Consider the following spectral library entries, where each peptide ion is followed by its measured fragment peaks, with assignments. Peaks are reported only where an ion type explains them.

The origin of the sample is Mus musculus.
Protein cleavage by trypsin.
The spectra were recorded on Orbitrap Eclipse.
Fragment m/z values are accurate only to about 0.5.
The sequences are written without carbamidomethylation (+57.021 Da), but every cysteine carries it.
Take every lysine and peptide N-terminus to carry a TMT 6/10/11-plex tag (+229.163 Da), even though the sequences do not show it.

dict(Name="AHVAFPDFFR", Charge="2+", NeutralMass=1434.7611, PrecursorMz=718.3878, mz=[1261.62, 1135.58, 1114.53, 999.35, 998.49, 967.53, 900.25, 899.43, 828.44, 811.33, 755.53, 727.45, 681.40, 664.30, 609.61, 608.42, 567.25, 538.37, 537.39, 509.40, 484.30, 470.28, 469.26, 452.19, 438.31, 410.29, 301.26, 273.22], abundance=[5, 29, 4, 5, 32, 26, 8, 48, 15, 6, 36, 17, 21, 18, 3, 57, 6, 4, 46, 17, 12, 8, 100, 11, 75, 25, 55, 35], assignment=["b9", "y9", "b8", "y8 13C", "y8", "b7", "y7 13C", "y7", "y6", "y6-NH3", "b5", "a5", "y5", "y5-NH3", "b4 13C", "b4", "y4-NH3", "b3 13C", "b3", "a3", "b7++", "y3 13C", "y3", "y3-NH3", "b2", "a2", "b1", "a1"])
How sure: 0.99

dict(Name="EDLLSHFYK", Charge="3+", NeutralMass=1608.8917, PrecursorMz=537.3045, mz=[911.40, 910.59, 823.32, 788.58, 787.45, 770.44, 769.44, 701.38, 700.38, 687.46, 686.37, 587.33, 540.27, 539.34, 474.21, 462.78, 453.95, 376.32, 359.15], abundance=[6, 8, 8, 27, 77, 12, 37, 17, 49, 32, 86, 70, 30, 100, 36, 32, 22, 72, 11], assignment=["y5 13C", "y5", "y4", "b5 13C", "b5", "b5-H2O 13C", "b5-H2O", "b4 13C", "b4", "y3 13C", "y3", "b3", "y2 13C", "y2", "b2", "b6++", "b6-H2O++", "y1", "b1"])
How sure: 0.99